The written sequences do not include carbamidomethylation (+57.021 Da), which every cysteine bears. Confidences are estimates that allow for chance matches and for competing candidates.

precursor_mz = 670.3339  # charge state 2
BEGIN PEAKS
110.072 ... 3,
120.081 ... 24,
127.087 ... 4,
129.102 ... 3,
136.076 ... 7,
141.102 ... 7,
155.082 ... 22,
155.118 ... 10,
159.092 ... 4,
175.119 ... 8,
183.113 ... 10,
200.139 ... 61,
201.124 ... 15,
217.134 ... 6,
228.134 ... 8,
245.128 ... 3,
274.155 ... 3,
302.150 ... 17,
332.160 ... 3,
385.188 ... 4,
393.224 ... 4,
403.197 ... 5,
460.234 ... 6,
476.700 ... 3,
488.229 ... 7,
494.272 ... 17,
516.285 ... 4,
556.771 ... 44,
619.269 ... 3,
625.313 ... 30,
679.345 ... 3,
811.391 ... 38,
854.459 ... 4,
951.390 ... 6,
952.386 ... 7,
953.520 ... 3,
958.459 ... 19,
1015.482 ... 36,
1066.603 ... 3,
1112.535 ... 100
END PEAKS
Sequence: NIPGFWMTAFR (prob. 0.99)
Modified residues: none | Chemical formula: C64H90N16O14S | Precursor error: -0.8 ppm | Intensity explained: 79% | From protein: Testis-specific Y-encoded-like protein 1 (TSPYL1, Q9H0U9) | Residues: 274-284 | Precursor neutral mass: 1338.653 Da | Stretches of unproven order: N1-I2, A9-F10
Fragment matches:
175.119: y1
393.224: y3
494.272: y4
625.313: y5
811.391: y6
958.459: y7
1015.482: y8
1112.535: y9
556.771: y9^2
228.134: b2
200.139: a2
127.087: int(PG-CO)
155.082: int(PG)
302.150: int(PGF)
488.229: int(PGFW)
619.269: int(PGFWM)
120.081: imm(F)
159.092: imm(W)

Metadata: The biological source of the sample is Homo sapiens. Fragmentation by HCD.